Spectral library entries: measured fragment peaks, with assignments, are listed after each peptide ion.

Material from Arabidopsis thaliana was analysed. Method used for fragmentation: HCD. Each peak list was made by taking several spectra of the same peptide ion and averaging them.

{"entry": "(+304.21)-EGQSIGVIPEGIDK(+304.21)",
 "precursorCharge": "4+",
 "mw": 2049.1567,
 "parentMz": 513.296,
 "ms2": [[102.054, 141, "immonium E"], [106.706, 141], [109.272, 107], [109.471, 139], [109.504, 466], [129.102, 276], [140.810, 217], [140.834, 125], [141.092, 144], [143.100, 133], [143.118, 287], [145.108, 181], [149.116, 112], [153.108, 106], [171.049, 110], [171.111, 197], [173.128, 147], [183.845, 122], [183.898, 122], [183.915, 305], [183.948, 152], [185.017, 106], [196.603, 107], [199.108, 608], [201.184, 603], [203.184, 375], [205.191, 169], [219.196, 418], [221.194, 231], [223.200, 136], [227.102, 628], [250.327, 254], [284.124, 731, "int. PEG"], [305.208, 186, "tag ion"], [360.368, 174], [360.469, 556], [360.569, 128], [360.670, 130], [369.214, 169], [418.292, 272], [420.239, 443], [433.272, 198], [434.253, 719, "b1"], [451.315, 1000, "y1"], [491.271, 303, "b2"], [531.378, 256], [544.619, 115], [563.236, 268], [566.340, 492, "y2"], [619.329, 416, "b3"], [633.349, 129], [678.372, 133, "a4"], [688.351, 345, "b4-H2O"], [706.361, 335, "b4"], [707.352, 130], [736.435, 168, "y4"], [772.433, 141], [859.454, 129], [861.462, 152], [876.466, 384, "b6"], [975.536, 126, "b7"], [1001.356, 116], [1917.402, 131], [1926.650, 137]]}
How sure: high, 99%